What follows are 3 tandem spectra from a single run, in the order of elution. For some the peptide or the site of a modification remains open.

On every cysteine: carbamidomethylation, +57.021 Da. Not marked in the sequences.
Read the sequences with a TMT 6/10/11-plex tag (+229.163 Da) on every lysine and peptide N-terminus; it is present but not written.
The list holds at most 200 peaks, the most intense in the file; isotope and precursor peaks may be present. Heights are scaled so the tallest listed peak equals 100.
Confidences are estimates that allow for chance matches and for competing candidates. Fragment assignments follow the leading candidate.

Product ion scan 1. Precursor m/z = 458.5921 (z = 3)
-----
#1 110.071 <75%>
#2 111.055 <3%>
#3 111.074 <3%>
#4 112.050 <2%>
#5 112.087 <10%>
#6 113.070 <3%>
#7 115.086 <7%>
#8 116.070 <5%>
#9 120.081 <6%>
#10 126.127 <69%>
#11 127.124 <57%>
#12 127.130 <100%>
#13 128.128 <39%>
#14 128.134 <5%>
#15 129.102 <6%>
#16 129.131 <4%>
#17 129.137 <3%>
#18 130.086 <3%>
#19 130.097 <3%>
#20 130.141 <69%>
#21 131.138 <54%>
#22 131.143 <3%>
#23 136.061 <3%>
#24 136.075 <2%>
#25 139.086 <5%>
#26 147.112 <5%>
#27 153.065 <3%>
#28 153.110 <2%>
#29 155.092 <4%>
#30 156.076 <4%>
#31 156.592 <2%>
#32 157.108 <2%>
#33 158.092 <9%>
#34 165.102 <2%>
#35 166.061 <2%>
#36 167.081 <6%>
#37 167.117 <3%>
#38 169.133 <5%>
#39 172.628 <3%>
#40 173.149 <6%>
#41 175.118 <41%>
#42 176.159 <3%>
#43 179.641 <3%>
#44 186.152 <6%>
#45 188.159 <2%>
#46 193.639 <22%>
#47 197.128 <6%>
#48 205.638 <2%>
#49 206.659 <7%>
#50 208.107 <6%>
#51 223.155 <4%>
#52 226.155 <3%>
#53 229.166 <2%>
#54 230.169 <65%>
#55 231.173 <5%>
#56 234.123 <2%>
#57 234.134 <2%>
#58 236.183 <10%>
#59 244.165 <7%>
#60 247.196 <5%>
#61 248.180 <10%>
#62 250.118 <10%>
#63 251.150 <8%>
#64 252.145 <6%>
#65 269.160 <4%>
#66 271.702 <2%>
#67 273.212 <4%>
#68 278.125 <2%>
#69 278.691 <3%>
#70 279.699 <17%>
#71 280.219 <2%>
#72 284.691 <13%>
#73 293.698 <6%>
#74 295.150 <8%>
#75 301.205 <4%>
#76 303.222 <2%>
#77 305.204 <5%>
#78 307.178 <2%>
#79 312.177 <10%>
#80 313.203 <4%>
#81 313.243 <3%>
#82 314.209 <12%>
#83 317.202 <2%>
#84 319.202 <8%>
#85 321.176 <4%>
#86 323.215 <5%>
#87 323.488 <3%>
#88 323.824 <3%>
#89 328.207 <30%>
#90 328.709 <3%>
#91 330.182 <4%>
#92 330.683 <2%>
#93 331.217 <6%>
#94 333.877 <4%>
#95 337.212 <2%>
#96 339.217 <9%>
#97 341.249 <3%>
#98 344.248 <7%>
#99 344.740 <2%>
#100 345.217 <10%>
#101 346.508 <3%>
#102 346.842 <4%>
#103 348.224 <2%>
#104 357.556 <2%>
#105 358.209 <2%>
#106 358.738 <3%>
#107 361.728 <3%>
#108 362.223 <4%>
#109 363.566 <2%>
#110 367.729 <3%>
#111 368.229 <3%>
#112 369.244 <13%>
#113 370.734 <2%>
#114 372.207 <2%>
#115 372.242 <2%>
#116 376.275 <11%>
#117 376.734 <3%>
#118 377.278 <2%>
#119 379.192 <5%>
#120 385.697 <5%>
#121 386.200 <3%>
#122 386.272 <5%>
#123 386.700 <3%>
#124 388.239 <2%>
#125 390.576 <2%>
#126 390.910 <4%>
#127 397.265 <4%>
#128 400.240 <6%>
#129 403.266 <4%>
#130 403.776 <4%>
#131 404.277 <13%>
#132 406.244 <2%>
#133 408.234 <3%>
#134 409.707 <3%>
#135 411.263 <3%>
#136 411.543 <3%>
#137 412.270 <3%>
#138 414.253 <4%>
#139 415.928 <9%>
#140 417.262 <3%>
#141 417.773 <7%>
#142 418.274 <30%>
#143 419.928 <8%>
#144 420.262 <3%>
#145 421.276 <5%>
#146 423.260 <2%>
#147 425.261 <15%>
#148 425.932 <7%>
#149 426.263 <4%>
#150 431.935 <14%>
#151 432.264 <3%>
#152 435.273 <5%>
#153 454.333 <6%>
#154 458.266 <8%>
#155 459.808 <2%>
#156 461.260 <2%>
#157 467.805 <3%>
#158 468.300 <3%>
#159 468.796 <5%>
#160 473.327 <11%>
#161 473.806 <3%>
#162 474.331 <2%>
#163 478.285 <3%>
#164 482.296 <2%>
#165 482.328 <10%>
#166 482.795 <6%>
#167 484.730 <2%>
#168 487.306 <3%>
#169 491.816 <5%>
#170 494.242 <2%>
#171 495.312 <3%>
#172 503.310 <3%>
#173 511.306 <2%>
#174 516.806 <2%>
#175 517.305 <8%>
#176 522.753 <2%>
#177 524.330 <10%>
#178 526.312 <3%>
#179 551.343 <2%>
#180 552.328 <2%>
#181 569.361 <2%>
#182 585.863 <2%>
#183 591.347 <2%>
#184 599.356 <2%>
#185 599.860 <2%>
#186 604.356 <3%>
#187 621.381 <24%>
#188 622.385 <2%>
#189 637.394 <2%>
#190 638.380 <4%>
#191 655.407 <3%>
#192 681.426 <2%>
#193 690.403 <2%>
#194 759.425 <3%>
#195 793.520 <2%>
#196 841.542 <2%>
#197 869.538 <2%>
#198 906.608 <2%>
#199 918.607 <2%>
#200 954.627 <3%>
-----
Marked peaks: 110.07 immonium H, 111.07 immonium H 13C, 112.09 immonium R-NH3, 126.13 reporter, 127.12 reporter, 127.13 reporter, 128.13 reporter, 128.13 reporter, 129.13 reporter, 129.14 reporter, 130.14 reporter, 131.14 reporter, 131.14 reporter, 156.59 y2++, 157.11 y1-H2O+, 158.09 y1-NH3+, 175.12 y1+, 193.64 b1++, 230.17 tag ion, 231.17 tag ion 13C, 284.69 b3-H3PO4++, 295.15 y2-NH3+, 312.18 y2+, 328.21 b4-H3PO4++, 328.71 b4-H3PO4++ 13C, 376.73 b5-H3PO4++, 386.27 b1+, 408.23 y3-NH3+, 425.26 y3+, 425.93 parent-H3PO4+++, 426.26 parent-H3PO4+++ 13C, 482.33 b2-NH3+, 524.33 y4+, 551.34 b8-H3PO4++, 604.36 y5-NH3+, 621.38 y5+, 622.39 y5+ 13C, 655.41 b4-H3PO4+, 690.40 y6-H2O+
Top hit: RLS[+79.9663]SPVLHR, 50% or RLSS[+79.9663]PVLHR, 45%
The fragments leave the site open.
Protein's organism: Homo sapiens

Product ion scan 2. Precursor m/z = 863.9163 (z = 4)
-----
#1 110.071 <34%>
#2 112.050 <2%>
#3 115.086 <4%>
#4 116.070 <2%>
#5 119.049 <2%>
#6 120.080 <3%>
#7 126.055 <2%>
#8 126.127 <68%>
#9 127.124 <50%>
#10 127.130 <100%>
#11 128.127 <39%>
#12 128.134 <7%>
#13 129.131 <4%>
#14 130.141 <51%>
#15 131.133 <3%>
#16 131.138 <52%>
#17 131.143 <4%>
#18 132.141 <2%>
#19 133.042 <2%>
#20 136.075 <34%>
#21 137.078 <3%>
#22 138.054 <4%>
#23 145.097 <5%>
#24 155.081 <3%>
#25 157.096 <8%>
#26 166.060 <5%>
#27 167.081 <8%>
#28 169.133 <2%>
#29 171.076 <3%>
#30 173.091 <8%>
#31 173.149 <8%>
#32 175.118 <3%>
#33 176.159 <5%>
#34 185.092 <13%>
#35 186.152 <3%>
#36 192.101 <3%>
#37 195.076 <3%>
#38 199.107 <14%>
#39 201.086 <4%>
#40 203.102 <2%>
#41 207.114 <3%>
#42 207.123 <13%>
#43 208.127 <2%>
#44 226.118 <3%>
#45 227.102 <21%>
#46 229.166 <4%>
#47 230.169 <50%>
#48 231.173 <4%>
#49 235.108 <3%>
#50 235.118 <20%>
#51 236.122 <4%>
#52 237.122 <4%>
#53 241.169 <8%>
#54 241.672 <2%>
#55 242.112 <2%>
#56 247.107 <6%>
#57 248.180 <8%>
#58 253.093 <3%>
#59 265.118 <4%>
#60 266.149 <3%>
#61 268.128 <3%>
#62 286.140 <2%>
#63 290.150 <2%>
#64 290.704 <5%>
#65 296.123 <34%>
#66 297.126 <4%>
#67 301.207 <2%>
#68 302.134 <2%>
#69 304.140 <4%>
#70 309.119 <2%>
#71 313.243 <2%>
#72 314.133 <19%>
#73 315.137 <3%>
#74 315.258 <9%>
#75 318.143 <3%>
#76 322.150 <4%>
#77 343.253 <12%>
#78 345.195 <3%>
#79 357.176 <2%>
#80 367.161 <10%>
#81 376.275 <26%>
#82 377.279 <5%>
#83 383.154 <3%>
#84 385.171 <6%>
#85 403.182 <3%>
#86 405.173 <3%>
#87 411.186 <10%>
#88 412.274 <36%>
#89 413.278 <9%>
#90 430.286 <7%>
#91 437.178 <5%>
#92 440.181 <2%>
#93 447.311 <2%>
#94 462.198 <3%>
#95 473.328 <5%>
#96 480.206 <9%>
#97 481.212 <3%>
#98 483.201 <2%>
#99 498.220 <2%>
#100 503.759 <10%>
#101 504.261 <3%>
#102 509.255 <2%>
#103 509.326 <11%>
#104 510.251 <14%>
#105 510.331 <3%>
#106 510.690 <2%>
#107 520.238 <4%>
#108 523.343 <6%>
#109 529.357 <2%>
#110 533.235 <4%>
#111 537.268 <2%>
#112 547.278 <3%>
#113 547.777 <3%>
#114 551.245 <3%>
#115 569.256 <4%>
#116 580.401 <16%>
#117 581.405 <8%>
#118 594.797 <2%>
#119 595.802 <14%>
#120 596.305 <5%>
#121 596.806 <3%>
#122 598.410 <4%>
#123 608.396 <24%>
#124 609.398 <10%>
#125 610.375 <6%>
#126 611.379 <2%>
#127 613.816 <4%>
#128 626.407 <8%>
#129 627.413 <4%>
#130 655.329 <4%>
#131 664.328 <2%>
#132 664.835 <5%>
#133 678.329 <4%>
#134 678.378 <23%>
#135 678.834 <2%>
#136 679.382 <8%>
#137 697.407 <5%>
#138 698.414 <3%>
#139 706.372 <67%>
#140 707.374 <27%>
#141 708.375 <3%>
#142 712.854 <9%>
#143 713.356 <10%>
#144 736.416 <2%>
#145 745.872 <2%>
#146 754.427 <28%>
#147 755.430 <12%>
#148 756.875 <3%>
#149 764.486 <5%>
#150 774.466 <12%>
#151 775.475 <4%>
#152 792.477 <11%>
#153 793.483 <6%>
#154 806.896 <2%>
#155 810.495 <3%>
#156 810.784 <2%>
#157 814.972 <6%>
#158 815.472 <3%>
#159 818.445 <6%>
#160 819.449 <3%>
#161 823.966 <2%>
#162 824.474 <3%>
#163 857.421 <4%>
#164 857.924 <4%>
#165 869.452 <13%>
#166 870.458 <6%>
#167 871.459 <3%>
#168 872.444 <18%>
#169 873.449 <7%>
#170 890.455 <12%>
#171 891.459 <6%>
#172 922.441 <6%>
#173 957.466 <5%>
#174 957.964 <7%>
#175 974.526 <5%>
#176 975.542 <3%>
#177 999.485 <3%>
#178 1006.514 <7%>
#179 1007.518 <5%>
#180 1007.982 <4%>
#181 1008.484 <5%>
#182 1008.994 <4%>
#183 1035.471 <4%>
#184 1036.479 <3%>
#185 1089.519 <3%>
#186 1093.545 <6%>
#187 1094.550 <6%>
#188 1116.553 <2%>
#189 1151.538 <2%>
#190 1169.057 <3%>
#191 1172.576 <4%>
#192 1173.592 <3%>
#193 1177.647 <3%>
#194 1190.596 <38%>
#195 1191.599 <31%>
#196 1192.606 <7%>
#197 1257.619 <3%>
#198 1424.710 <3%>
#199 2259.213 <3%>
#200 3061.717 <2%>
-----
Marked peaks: 110.07 immonium H, 120.08 immonium F, 126.13 reporter, 127.12 reporter, 127.13 reporter, 128.13 reporter, 128.13 reporter, 129.13 reporter, 130.14 reporter, 131.13 reporter, 131.14 reporter, 131.14 reporter, 132.14 reporter 13C, 136.08 immonium Y, 137.08 immonium Y 13C, 145.10 internal-TA-CO, 155.08 internal-TA-H2O, 157.10 internal-PS-CO, 167.08 internal-PS-H2O, 173.09 internal-TA, 185.09 internal-PS, 199.11 internal-PE-CO, 201.09 internal-AE, 203.10 internal-TT, 207.11 internal-AY-CO, 207.12 internal-PH-CO, 208.13 internal-PH-CO 13C, 227.10 internal-PE, 230.17 tag ion, 231.17 tag ion 13C, 235.11 internal-AY, 235.12 internal-PH, 236.12 internal-PH 13C, 237.12 internal-YT-CO, 247.11 internal-YT-H2O, 253.09 internal-HD, 265.12 internal-YT, 268.13 internal-TSP-H2O, 286.14 internal-TSP, 296.12 internal-SPE-H2O, 297.13 internal-SPE-H2O 13C, 302.13 internal-TAE, 304.14 internal-SPH-H2O, 314.13 internal-SPE, 315.14 internal-SPE 13C, 315.26 a1+, 322.15 internal-SPH, 343.25 b1+, 376.28 y1+, 377.28 y1+ 13C, 385.17 internal-PESA, 403.18 internal-TAET, 411.19 internal-PSPE, 412.27 b2-H3PO4+, 413.28 b2-H3PO4+ 13C, 437.18 internal-PSHD, 498.22 internal-PSPES, 503.76 y7++, 504.26 y7++ 13C, 509.33 b3-H3PO4+, 510.25 b2+, 510.33 b3-H3PO4+ 13C, 523.34 y2+, 547.28 y8++, 547.78 y8++ 13C, 569.26 internal-PSPESA, 595.80 y9++, 596.31 y9++ 13C, 596.81 y9++ 13C2, 608.40 b4-H3PO4+, 609.40 b4-H3PO4+ 13C, 610.38 y3+, 611.38 y3+ 13C, 655.33 y10-H2O++, 664.33 y10++, 664.84 y10++ 13C, 678.38 a4+, 679.38 a4+ 13C, 697.41 y4+, 698.41 y4+ 13C, 706.37 b4+, 707.37 b4+ 13C, 708.38 b4+ 13C2, 712.85 y11++, 713.36 y11++ 13C, 736.42 y5-H2O+, 754.43 y5+, 755.43 y5+ 13C, 792.48 b6-H3PO4+, 793.48 b6-H3PO4+ 13C, 806.90 y13++, 857.42 y14++, 857.92 y14++ 13C, 869.45 y6+, 870.46 y6+ 13C, 871.46 y6+ 13C2, 872.44 b6-H2O+, 873.45 b6-H2O+ 13C, 890.46 b6+, 891.46 b6+ 13C, 957.47 y16++, 957.96 y16++ 13C, 1006.51 y7+, 1007.52 y7+ 13C, 1007.98 y17++, 1008.48 y17++ 13C, 1008.99 y17++ 13C2, 1089.52 y18++, 1093.55 y8+, 1094.55 y8+ 13C, 1116.55 b8+, 1172.58 y9-H2O+, 1190.60 y9+, 1191.60 y9+ 13C, 1192.61 y9+ 13C2, 1424.71 y11+
Top hit: IS[+79.9663]PVPSPESAYTAETTSPHPSHDGSSFK as its M+1 isotope, 99%
Monoisotopic mass: 3450.6386 Da | Protein's organism: Homo sapiens

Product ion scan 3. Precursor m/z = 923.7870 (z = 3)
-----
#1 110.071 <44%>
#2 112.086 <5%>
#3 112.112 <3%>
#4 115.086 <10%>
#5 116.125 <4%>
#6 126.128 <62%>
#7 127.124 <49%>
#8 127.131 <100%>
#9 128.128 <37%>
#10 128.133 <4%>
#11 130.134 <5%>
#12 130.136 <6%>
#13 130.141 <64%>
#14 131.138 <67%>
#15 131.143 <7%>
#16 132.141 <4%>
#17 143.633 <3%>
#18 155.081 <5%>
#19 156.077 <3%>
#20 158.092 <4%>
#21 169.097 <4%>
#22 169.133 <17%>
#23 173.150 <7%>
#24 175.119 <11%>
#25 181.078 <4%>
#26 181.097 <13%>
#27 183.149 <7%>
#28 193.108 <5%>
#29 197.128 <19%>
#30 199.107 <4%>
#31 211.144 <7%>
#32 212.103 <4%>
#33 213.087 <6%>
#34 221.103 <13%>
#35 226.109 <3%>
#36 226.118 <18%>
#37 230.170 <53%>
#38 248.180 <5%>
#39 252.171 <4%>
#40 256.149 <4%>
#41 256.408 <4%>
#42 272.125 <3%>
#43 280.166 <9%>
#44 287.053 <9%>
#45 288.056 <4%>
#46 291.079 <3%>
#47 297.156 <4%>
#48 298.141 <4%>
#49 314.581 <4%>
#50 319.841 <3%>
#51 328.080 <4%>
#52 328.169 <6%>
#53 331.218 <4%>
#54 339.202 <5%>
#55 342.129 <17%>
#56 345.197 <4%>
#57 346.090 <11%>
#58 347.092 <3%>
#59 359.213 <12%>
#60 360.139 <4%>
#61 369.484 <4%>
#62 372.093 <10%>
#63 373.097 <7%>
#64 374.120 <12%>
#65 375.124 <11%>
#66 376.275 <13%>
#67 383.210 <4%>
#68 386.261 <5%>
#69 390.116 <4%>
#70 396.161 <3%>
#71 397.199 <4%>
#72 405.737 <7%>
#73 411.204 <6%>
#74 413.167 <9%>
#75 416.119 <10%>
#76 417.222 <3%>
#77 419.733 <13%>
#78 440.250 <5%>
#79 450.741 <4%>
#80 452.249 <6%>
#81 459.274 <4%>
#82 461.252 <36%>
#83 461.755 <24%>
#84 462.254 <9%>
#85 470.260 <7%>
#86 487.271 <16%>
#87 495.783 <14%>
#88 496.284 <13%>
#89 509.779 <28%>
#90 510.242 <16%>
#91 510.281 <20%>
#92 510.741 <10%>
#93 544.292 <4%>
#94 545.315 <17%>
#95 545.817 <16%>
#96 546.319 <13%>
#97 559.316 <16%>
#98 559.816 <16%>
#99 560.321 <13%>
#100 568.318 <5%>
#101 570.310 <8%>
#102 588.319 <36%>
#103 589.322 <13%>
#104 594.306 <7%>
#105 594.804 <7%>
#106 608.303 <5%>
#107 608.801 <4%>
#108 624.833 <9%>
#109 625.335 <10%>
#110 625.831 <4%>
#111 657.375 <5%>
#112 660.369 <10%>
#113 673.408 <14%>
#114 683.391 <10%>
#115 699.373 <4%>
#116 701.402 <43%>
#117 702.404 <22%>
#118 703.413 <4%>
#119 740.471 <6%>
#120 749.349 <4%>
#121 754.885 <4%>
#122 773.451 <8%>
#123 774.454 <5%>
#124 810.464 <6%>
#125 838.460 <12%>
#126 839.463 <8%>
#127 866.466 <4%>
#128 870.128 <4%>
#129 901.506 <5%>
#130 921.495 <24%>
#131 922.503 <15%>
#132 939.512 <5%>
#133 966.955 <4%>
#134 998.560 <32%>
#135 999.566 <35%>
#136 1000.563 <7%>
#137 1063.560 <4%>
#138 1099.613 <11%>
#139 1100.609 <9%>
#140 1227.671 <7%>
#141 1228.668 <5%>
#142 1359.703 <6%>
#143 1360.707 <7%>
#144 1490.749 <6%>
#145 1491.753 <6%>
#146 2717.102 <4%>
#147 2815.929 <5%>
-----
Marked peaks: 110.07 immonium H, 112.09 immonium R-NH3, 126.13 reporter, 127.12 reporter, 127.13 reporter, 128.13 reporter, 128.13 reporter, 130.13 reporter, 130.14 reporter, 130.14 reporter, 131.14 reporter, 131.14 reporter, 132.14 reporter 13C, 158.09 y1-NH3+, 175.12 y1+, 230.17 tag ion, 328.17 internal-PVM, 331.22 a1+, 339.20 internal-PQL, 359.21 b1+, 419.73 b5++, 440.25 internal-TPQL, 459.27 a2+, 461.25 b6-H3PO4++, 461.76 b6-H3PO4++ 13C, 462.25 b6-H3PO4++ 13C2, 487.27 b2+, 509.78 b7-H3PO4++, 510.24 b6++, 510.28 b7-H3PO4++ 13C, 510.74 b6++ 13C, 559.32 b8-H3PO4++, 559.82 b8-H3PO4++ 13C, 560.32 b8-H3PO4++ 13C2, 570.31 b3-H2O+, 588.32 b3+, 589.32 b3+ 13C, 608.30 b8++, 608.80 b8++ 13C, 624.83 b9-H3PO4++, 625.34 b9-H3PO4++ 13C, 625.83 b9-H3PO4++ 13C2, 660.37 y6-CH4SO+, 673.41 a4+, 683.39 b4-H2O+, 701.40 b4+, 702.40 b4+ 13C, 703.41 b4+ 13C2, 773.45 y7-CH4SO+, 774.45 y7-CH4SO+ 13C, 810.46 a5+, 838.46 b5+, 839.46 b5+ 13C, 901.51 y8-CH4SO+, 921.50 b6-H3PO4+, 922.50 b6-H3PO4+ 13C, 998.56 y9-CH4SO+, 999.57 y9-CH4SO+ 13C, 1000.56 y9-CH4SO+ 13C2, 1099.61 y10-CH4SO+, 1100.61 y10-CH4SO+ 13C, 1227.67 y11-CH4SO+, 1228.67 y11-CH4SO+ 13C
Top hit: EQTLHT[+79.9663]PVMMQTPQLTSTIM[+15.9949]R as its M+1 isotope, 90%
Monoisotopic mass: 2767.3311 Da | Protein's organism: Homo sapiens

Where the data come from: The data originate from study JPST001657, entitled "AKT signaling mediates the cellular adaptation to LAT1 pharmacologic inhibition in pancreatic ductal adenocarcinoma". Organism: Homo sapiens. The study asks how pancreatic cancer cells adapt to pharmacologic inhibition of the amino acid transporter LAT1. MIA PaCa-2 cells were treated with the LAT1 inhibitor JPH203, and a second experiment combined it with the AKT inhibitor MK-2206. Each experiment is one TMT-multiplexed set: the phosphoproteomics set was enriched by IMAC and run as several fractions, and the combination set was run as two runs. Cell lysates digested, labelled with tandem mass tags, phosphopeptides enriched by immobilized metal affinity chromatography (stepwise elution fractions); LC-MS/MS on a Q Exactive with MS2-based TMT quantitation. Proteins were cut into peptides with trypsin. Spectra were acquired on Q Exactive.